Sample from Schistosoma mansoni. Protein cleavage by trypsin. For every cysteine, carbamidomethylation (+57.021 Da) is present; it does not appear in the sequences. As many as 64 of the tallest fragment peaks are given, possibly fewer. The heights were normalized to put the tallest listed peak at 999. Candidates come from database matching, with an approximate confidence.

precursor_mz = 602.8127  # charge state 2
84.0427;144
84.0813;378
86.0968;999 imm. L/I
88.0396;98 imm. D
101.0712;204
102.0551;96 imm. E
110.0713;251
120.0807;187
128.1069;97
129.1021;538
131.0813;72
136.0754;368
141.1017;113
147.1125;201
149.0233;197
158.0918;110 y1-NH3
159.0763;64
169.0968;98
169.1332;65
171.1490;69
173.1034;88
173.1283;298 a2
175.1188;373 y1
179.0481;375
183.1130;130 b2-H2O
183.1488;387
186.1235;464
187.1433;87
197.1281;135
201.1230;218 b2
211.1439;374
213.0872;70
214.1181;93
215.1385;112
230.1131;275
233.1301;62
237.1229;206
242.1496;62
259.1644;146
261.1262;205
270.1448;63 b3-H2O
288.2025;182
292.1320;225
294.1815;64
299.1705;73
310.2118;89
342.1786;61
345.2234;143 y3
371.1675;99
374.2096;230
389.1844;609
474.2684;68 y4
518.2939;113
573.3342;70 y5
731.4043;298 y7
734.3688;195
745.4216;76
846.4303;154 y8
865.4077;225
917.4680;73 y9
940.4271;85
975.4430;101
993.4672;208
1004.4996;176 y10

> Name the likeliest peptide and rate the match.
- VTSADGTVEIGR (99%)
Probable co-eluting peptide: NVQMSETEIR/2 at m/z 603.79, with b2 at 214.1181 | y2 at 288.2025 | b3 at 342.1786 | y4 at 518.2939 | y6 at 734.3688 | y7 at 865.4077 | y8 at 993.4672